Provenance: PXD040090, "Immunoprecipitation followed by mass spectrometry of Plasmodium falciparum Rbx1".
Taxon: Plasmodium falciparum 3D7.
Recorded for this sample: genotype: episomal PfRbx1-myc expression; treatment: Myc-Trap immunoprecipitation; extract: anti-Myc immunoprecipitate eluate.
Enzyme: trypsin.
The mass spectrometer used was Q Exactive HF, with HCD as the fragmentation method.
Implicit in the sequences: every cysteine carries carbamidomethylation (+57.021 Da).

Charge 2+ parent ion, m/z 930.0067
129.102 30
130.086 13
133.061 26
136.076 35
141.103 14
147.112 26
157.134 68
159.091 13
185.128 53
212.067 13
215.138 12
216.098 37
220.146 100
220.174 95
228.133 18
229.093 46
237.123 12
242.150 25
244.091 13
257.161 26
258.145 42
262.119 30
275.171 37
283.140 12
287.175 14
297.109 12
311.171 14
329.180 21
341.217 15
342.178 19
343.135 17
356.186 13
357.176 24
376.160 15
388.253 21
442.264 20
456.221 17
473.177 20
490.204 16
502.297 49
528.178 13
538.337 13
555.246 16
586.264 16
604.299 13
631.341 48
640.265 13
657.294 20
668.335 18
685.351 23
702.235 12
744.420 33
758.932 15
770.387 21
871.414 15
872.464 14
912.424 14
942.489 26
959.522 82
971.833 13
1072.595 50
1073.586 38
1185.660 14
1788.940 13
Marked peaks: y1 +K (147.112); y2 +Q (275.171); y3 +L (388.253); y4 +N (502.297); y5 +E (631.341); y6 +I (744.420); y8 +SQ (959.522); y9 +I (1072.595); b2 +AL (185.128); y1-H2O (129.102); y1-NH3 (130.086); y2-H2O (257.161); y2-NH3 (258.145); y8-NH3 (942.489); b6-NH3 (657.294); b7-NH3 (770.387); a2 (157.134); int(ISQ-H2O) (311.171); int(ISQ) (329.180); int(NLI) (341.217); int(NNL) (342.178); int(NNN) (343.135); int(IEN) (357.176); int(FNN) (376.160); int(LISQ) (442.264); int(NNNL) (456.221); int(FNNN) (490.204)
Putative peptide: ALFNNNLISQIENLQK (0.99)
Molecular formula: C82H135N23O26
Precursor error: +2.1 ppm
Explained intensity: 50%
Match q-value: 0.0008
Protein's organism: Plasmodium falciparum
Neutral mass: 1857.999 Da